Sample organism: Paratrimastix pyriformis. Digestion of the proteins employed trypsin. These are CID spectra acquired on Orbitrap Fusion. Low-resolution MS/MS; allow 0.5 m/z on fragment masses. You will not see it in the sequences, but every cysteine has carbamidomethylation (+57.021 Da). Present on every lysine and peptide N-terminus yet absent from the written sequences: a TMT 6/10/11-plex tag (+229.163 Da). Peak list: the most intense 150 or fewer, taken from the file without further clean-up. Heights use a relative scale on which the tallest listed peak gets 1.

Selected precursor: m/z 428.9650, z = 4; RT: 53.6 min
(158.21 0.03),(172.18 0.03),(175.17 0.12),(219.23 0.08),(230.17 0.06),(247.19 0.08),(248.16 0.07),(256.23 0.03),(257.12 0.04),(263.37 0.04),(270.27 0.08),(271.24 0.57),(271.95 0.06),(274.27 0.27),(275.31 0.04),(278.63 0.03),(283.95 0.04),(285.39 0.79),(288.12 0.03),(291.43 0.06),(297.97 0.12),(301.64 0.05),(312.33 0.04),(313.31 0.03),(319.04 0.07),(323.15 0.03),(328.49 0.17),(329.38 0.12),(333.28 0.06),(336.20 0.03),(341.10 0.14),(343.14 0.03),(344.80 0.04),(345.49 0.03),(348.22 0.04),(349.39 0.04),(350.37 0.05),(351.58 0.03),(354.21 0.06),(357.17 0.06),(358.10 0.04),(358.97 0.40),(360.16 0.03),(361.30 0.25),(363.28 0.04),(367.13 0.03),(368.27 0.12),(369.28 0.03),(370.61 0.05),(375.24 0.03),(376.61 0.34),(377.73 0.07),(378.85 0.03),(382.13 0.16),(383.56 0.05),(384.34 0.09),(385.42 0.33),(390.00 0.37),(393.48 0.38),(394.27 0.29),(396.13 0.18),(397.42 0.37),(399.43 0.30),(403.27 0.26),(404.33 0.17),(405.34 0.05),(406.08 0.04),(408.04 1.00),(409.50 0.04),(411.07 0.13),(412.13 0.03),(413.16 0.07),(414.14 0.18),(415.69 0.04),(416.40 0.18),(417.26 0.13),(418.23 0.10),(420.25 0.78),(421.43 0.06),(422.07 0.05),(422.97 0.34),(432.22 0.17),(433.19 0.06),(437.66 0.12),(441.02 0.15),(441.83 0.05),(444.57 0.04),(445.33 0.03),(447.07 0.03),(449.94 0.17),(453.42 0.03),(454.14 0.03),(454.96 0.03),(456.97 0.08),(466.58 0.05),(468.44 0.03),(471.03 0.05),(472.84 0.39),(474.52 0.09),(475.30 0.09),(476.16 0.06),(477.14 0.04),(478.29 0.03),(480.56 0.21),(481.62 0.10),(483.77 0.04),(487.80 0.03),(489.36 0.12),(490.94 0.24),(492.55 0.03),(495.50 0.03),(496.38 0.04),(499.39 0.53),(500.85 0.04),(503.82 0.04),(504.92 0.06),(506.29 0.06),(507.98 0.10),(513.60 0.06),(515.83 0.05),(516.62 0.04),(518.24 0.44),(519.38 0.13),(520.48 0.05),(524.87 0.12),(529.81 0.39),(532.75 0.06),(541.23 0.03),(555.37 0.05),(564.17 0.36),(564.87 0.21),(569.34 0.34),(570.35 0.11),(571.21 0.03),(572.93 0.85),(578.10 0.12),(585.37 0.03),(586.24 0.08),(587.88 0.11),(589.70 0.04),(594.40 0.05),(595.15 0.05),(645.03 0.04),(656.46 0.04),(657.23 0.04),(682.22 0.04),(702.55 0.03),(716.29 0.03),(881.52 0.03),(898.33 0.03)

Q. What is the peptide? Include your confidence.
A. MAHFVENHDEVR
Reliability: confident, 99%

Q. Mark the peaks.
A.
175.17 → y1
274.27 → y2
285.39 → b3++
358.97 → b4++
361.30 → b1
385.42 → y6++
403.27 → y3
432.22 → b2
433.19 → b2 isotope
449.94 → y7++
472.84 → b6++
499.39 → y8++
518.24 → y4
519.38 → y4 isotope
529.81 → b7++
569.34 → b3
570.35 → b3 isotope
572.93 → y9++

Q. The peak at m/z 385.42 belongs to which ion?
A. m/z 385.42 represents y6++, namely the last 6 residues (NHDEVR), charge 2+.

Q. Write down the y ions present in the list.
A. y1, y2, y3, y4, y6, y7, y8 and y9.

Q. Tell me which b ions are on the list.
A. b1, b2, b3, b4, b6 and b7.

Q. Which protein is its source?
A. Alpha amylase (PAPYR_4149, A0ABQ8UMR9), residues 329 to 340.